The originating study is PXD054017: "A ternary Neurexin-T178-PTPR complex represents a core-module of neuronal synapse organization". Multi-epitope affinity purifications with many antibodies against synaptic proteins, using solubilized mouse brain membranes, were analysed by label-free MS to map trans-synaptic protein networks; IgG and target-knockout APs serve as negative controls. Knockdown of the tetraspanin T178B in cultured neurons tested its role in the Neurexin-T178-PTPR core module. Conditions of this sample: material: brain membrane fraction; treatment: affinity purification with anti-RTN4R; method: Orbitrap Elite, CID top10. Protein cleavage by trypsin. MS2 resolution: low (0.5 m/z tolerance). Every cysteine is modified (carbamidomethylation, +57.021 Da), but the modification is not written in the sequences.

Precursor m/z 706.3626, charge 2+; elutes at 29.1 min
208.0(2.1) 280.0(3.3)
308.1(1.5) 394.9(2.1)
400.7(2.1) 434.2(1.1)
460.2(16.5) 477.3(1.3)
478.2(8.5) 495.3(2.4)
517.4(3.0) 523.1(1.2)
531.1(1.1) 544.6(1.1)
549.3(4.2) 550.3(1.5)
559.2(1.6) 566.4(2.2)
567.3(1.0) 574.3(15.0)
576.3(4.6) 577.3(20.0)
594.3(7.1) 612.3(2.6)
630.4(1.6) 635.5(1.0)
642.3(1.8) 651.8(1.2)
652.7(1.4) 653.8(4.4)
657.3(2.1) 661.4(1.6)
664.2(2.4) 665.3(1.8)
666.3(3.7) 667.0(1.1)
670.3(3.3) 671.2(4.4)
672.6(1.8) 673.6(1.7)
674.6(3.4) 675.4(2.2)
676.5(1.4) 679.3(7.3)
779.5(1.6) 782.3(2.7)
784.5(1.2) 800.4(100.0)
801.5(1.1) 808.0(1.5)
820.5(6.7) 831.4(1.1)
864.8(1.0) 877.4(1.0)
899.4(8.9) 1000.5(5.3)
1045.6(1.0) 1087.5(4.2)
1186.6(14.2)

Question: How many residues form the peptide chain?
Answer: 14 amino acid residues.

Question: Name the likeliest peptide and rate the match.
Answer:
1. QPVSTVPEGPASSR: 99%

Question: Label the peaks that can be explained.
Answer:
208.0	b2-H2O
400.7	y8²⁺
495.3	b5-H2O
517.4	y5
574.3	y6
594.3	b6-H2O
612.3	b6
782.3	y8-H2O
800.4	y8
801.5	y8 isotope
820.5	b8-H2O
899.4	y9
1000.5	y10
1087.5	y11
1186.6	y12

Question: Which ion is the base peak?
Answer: Ion: y8. m/z: 800.4. Corresponds to the last 8 residues (PEGPASSR), charge 1+.

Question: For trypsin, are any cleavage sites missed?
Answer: Missed sites: 0.

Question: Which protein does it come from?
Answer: Apical junction component 1 homolog (Ajm1, A2AJA9, Mus musculus), residues 560 to 573.